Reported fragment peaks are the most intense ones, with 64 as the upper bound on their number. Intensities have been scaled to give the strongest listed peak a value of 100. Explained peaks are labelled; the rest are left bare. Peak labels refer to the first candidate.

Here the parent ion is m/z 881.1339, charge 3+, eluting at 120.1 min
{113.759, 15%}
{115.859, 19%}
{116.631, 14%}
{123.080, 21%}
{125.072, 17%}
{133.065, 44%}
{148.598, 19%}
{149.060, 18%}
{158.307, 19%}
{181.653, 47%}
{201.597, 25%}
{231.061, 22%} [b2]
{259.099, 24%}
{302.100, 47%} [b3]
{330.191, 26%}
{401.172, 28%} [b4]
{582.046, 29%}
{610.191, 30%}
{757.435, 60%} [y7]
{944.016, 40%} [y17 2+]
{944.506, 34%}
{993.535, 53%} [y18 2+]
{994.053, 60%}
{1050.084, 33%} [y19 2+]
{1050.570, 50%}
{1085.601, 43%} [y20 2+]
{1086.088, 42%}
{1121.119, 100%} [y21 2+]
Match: DDAVAAIVAW(kyn)IADRENAVPTAELVK, probability 0.30
Measured neutral mass: 2640.380 Da

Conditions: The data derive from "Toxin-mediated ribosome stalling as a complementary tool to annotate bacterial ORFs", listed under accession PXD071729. The sample comes from Mycobacterium tuberculosis H37Rv. Protein digestion was performed with trypsin. Spectra were acquired on Orbitrap Eclipse.